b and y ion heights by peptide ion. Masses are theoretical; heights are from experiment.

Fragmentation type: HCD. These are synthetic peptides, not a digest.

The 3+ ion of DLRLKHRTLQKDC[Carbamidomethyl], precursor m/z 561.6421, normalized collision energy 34
179.048[100] y_1
229.118[2] b_2
294.075[33] y_2
385.219[5] b_3
422.170[10] y_3
460.283[5] b_7 2+
498.303[2] b_4
510.807[3] b_8 2+
567.349[8] b_9 2+
593.311[2] y_9 2+
626.398[4] b_5
631.378[27] b_10 2+
649.854[4] y_10 2+
663.313[1] y_5
695.425[62] b_11 2+
752.939[58] b_12 2+
763.457[1] b_6
920.462[1] y_7

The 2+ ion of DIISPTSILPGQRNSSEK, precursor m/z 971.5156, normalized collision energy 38
147.113[4] y_1
229.118[49] b_2
342.202[15] b_3
363.187[1] y_3
429.234[7] b_4
450.219[5] y_4
501.752[7] y_9 2+
558.294[3] y_10 2+
564.262[3] y_5
627.335[1] b_6
714.367[2] b_7
720.363[5] y_6
757.402[4] y_14 2+
848.422[1] y_7
905.444[6] y_8
1002.496[100] y_9
1115.580[34] y_10
1228.664[10] y_11
1315.696[13] y_12
1416.744[9] y_13
1513.797[33] y_14
1600.829[15] y_15
1713.913[3] y_16

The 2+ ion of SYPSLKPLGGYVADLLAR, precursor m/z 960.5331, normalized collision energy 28
175.119[2] y_1
246.156[1] y_2
251.103[4] b_2
348.155[2] b_3
359.240[1] y_3
435.187[5] b_4
472.324[11] y_4
548.271[12] b_5
587.351[1] y_5
622.854[2] y_12 2+
658.388[2] y_6
676.366[4] b_6
686.901[12] y_13 2+
743.443[3] y_14 2+
757.457[1] y_7
773.419[2] b_7
786.959[1] y_15 2+
835.485[69] y_16 2+
886.503[3] b_8
917.017[1] y_17 2+
943.525[1] b_9
977.541[3] y_9
1034.563[7] y_10
1147.647[3] y_11
1244.700[100] y_12
1372.795[9] y_13
1448.742[3] b_14
1485.879[1] y_14
1572.911[2] y_15
1669.964[1] y_16

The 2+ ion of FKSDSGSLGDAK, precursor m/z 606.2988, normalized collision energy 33
147.113[7] y_1
218.150[27] y_2
276.171[28] b_2
333.177[4] y_3
363.203[5] b_3
390.198[8] y_4
478.230[3] b_4
503.282[5] y_5
532.765[25] y_11 2+
647.336[7] y_7
734.368[18] y_8
849.395[14] y_9
936.427[100] y_10
994.448[10] b_10

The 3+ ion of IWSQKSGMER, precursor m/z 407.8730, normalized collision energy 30
175.119[23] y_1
300.171[9] b_2
304.162[6] y_2
354.179[16] y_6 2+
418.208[4] y_7 2+
435.202[16] y_3
461.724[59] y_8 2+
492.223[35] y_4
554.764[43] y_9 2+
579.255[100] y_5
707.350[67] y_6
835.409[16] y_7
922.441[18] y_8